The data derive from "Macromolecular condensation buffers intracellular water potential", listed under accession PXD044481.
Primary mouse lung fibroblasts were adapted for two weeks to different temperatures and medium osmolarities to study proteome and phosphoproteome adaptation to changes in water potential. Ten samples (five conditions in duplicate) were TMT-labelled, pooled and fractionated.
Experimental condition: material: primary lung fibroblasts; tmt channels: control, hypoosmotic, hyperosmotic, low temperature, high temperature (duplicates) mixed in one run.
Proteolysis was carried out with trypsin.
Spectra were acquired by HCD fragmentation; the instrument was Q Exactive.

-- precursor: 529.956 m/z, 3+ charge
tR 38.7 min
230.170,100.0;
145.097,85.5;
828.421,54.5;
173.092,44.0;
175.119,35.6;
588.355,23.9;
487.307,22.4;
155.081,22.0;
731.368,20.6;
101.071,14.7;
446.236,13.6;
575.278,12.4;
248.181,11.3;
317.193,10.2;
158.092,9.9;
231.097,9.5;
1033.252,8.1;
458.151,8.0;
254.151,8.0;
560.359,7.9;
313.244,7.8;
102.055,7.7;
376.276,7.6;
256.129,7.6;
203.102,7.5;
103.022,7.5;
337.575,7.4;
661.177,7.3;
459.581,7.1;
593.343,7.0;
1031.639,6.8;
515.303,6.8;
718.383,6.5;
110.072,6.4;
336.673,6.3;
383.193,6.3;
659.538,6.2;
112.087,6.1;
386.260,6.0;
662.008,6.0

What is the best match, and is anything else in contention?
TATEK(tmt)PGVEEAAR [confident]

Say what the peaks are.
imm E (102.055), imm R-NH3 (112.087), a2 (145.097), b2-H2O (155.081), y1-NH3 (158.092), b2 (173.092), y1 (175.119), internal TE-CO (203.102), whole tag (230.170), internal TE (231.097), internal PGV (254.151), b3-H2O (256.129), y3 (317.193), internal PGVE (383.193), y4 (446.236), internal EK(tmt) (487.307), y5 (575.278), internal TEK(tmt) (588.355), y9^2 (593.343), y7 (731.368), y8 (828.421)

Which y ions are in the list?
y1, y3, y4, y5, y7, y8 and y9.